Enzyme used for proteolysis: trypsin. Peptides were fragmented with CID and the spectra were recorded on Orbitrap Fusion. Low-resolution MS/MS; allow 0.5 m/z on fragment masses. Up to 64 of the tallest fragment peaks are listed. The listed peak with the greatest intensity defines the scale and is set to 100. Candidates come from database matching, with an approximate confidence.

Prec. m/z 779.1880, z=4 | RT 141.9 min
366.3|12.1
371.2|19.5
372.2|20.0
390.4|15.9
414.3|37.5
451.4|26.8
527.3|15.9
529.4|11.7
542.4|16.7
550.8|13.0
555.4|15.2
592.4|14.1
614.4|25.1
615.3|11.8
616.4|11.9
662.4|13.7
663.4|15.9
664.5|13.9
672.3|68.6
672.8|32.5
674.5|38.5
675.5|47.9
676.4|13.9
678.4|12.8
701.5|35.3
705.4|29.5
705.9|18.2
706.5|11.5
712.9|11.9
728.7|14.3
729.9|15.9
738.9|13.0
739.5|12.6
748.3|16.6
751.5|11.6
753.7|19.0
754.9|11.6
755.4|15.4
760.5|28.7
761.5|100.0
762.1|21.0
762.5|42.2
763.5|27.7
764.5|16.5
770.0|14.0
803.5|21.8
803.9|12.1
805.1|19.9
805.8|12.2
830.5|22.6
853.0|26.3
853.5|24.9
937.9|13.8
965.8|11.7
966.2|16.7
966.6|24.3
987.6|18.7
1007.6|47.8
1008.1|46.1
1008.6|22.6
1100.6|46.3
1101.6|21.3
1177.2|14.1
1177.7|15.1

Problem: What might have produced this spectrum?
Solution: (itraq8)-VEEVPELPLVVEDK(itraq8)VESYK(itraq8) 99%

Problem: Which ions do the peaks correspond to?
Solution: 451.4 [y1], 614.4 [y2], 701.5 [y3], 830.5 [y4], 738.9 [y7²⁺], 803.5 [y8²⁺], 853.0 [y9²⁺], 1007.6 [y12²⁺], 672.3 [y12³⁺], 1177.2 [y15²⁺], 662.4 [b3], 761.5 [b4], 987.6 [b6], 1100.6 [b7], 705.4 [b10²⁺], 615.3 [y2 13C], 1101.6 [b7 13C]